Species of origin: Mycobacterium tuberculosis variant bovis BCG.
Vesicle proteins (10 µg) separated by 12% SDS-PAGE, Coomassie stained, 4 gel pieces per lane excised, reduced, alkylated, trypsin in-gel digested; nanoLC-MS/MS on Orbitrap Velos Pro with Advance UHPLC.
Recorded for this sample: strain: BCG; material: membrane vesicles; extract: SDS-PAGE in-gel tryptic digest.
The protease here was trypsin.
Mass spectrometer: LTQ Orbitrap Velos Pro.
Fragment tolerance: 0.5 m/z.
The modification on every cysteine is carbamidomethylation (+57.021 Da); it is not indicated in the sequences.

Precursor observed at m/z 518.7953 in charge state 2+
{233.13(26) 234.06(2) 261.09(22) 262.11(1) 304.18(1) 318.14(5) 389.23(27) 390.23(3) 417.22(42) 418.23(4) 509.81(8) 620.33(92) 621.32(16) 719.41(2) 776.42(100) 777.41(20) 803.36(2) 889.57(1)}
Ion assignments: y6 (620.33); y7 +V (719.41); y8 +G (776.42); b2 +FI (261.09); b3 +G (318.14); b4 +V (417.22); b8 (803.36); a2 (233.13); a4 (389.23); p-H2O 2+ (509.81); b4 13C (418.23); y6 13C (621.32); y8 13C (777.41)
Top hit: FIGVPAAFSK
Estimated confidence: firm
Modified residues: none
Precursor error: +0.7 ppm
Explained intensity: 98%
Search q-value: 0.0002
Organism: Mycobacterium tuberculosis
Precursor neutral mass: 1035.576 Da
Stretches of unproven order: F1-I2, P5-F8, S9-K10